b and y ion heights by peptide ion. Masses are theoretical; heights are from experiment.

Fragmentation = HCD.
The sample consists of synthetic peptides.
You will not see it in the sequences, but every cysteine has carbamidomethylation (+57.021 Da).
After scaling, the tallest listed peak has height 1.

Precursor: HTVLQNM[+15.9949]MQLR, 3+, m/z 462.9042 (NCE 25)
```
175.119,0.22 <y1>
226.137,0.02 <b4²⁺>
239.114,0.22 <b2>
274.155,0.02 <y4²⁺>
288.203,0.31 <y2>
290.166,0.13 <b5²⁺>
338.182,0.32 <b3>
347.188,0.17 <b6²⁺>
347.672,0.08 <y5²⁺>
404.694,0.09 <y6²⁺>
416.262,0.66 <y3>
420.705,0.31 <b7²⁺>
451.266,0.55 <b4>
468.723,0.02 <y7²⁺>
547.302,1.00 <y4>
579.325,0.34 <b5>
693.368,0.34 <b6>
694.337,0.24 <y5>
808.380,0.34 <y6>
840.403,0.08 <b7>
```

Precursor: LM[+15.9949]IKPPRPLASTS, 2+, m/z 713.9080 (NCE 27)
```
207.098,0.02 <y2>
261.127,0.44 <b2>
374.211,0.24 <b3>
463.259,0.05 <y9²⁺>
502.306,0.07 <b4>
527.306,0.08 <y10²⁺>
531.828,0.02 <b9²⁺>
567.347,0.01 <b10²⁺>
575.304,0.02 <y6>
583.848,0.07 <y11²⁺>
610.863,0.03 <b11²⁺>
657.366,0.09 <y12²⁺>
661.387,0.06 <b12²⁺>
828.457,0.04 <y8>
925.510,1.00 <y9>
1053.605,0.15 <y10>
1166.689,0.12 <y11>
```

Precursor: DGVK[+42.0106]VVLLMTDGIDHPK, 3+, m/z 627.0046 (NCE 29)
```
147.113,0.12 <y1>
173.056,0.05 <b2>
244.166,0.30 <y2>
272.124,0.14 <b3>
333.682,0.05 <y6²⁺>
381.224,0.20 <y3>
391.196,0.05 <y7²⁺>
441.719,0.17 <y8²⁺>
442.230,0.26 <b4>
496.251,0.08 <y4>
507.240,0.18 <y9²⁺>
541.298,0.27 <b5>
563.782,0.16 <y10²⁺>
609.336,0.13 <y5>
620.324,0.14 <y11²⁺>
640.366,0.26 <b6>
666.357,0.50 <y6>
669.858,0.18 <y12²⁺>
719.392,0.23 <y13²⁺>
753.451,0.43 <b7>
781.384,0.54 <y7>
804.445,0.34 <y14²⁺>
866.535,0.29 <b8>
882.432,1.00 <y8>
1013.472,0.71 <y9>
1126.556,0.36 <y10>
1239.640,0.19 <y11>
1338.709,0.14 <y12>
```

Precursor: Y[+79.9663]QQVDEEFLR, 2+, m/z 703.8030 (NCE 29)
```
175.119,0.18 <y1>
288.203,0.09 <y2>
372.096,0.66 <b2>
435.271,0.15 <y3>
500.154,0.29 <b3>
564.314,0.20 <y4>
599.223,0.11 <b4>
693.357,0.26 <y5>
808.384,1.00 <y6>
907.452,0.67 <y7>
1035.510,0.99 <y8>
```

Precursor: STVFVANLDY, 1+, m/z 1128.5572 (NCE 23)
```
288.155,0.03 <b3>
297.108,0.01 <y2>
410.192,0.03 <y3>
435.224,0.22 <b4>
524.235,0.08 <y4>
534.292,0.39 <b5>
595.272,0.20 <y5>
605.329,0.29 <b6>
694.341,0.18 <y6>
719.372,0.29 <b7>
832.456,1.00 <b8>
841.409,0.17 <y7>
940.477,0.04 <y8>
947.483,0.45 <b9>
```

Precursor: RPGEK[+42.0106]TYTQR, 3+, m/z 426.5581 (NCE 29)
```
175.119,0.20 <y1>
202.616,0.02 <y3²⁺>
254.161,0.26 <b2>
284.148,0.05 <y4²⁺>
303.178,0.20 <y2>
305.669,0.14 <b5²⁺>
311.183,0.08 <b3>
356.193,0.19 <b6²⁺>
404.225,1.00 <y3>
419.725,0.02 <y6²⁺>
437.725,0.02 <b7²⁺>
440.225,0.34 <b4>
488.248,0.01 <b8²⁺>
552.278,0.02 <b9²⁺>
567.289,0.82 <y4>
610.331,0.28 <b5>
668.336,0.54 <y5>
711.378,0.20 <b6>
838.442,0.03 <y6>
874.442,0.02 <b7>
```

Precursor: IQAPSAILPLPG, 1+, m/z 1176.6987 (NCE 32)
```
173.092,0.55 <y2>
242.150,0.12 <b2>
286.176,0.04 <y3>
313.187,0.20 <b3>
383.229,0.21 <y4>
410.240,0.05 <b4>
496.313,0.26 <y5>
497.272,0.05 <b5>
568.309,0.59 <b6>
681.393,1.00 <b7>
794.477,0.39 <b8>
864.519,0.07 <y9>
891.530,0.19 <b9>
1004.614,0.12 <b10>
```

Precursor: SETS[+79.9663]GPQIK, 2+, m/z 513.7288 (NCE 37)
```
147.113,1.00 <y1>
217.082,0.13 <b2>
260.197,0.49 <y2>
271.668,0.01 <y5²⁺>
318.130,0.04 <b3>
388.255,0.05 <y3>
485.308,0.53 <y4>
542.330,0.91 <y5>
```

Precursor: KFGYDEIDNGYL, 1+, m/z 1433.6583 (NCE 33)
```
276.171,0.22 <b2>
295.165,0.04 <y2>
333.192,0.13 <b3>
496.255,0.38 <b4>
611.282,1.00 <b5>
740.325,0.58 <b6>
853.409,0.61 <b7>
968.436,0.86 <b8>
```

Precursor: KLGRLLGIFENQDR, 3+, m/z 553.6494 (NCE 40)
```
175.119,0.74 <y1>
242.186,0.02 <b2>
290.146,0.09 <y2>
341.242,0.03 <b6²⁺>
369.753,0.08 <b7²⁺>
404.683,0.02 <y6²⁺>
418.204,0.16 <y3>
426.295,0.06 <b8²⁺>
455.309,0.07 <b4>
532.247,0.69 <y4>
568.393,0.03 <b5>
661.290,0.62 <y5>
681.477,0.03 <b6>
709.381,0.62 <y12²⁺>
738.498,0.39 <b7>
765.923,1.00 <y13²⁺>
808.358,0.76 <y6>
851.583,0.17 <b8>
921.442,0.06 <y7>
978.464,0.24 <y8>
998.651,0.02 <b9>
1091.548,0.10 <y9>
1204.632,0.08 <y10>
```